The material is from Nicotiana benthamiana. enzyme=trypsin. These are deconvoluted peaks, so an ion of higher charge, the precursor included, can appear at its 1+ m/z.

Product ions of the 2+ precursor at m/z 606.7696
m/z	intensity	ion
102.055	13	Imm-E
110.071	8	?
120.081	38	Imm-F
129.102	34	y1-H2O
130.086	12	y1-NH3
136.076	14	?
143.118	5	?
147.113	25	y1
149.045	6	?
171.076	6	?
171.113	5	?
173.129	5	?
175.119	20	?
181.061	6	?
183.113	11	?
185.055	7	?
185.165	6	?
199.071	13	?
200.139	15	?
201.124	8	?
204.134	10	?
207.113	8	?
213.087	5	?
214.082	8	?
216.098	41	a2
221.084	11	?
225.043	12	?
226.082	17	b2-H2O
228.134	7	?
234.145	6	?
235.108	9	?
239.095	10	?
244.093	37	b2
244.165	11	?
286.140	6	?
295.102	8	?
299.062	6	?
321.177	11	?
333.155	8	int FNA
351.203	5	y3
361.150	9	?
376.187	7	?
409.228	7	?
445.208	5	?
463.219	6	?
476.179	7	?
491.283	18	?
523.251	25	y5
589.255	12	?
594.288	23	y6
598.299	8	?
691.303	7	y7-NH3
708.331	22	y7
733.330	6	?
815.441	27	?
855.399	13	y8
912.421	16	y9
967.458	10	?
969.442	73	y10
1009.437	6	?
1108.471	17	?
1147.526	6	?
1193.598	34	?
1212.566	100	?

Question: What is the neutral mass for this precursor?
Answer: The calculation (m/z − 1.00728) × 2 returns 1211.525 Da.

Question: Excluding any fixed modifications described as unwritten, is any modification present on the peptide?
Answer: Yes, the following: deamidation on N8.

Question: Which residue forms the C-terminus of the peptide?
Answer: It is lysine (K).

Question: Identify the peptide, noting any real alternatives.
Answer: NEGGFNAN(+0.98)GGFK, probability 95%

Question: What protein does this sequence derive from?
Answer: Zinc finger CCCH domain-containing protein 14-like (LOC104229703, A0A1U7WTR3, Nicotiana sylvestris), residues 9 to 20 (not unique: other genes encoding it, 1).

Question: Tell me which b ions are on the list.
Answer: b2.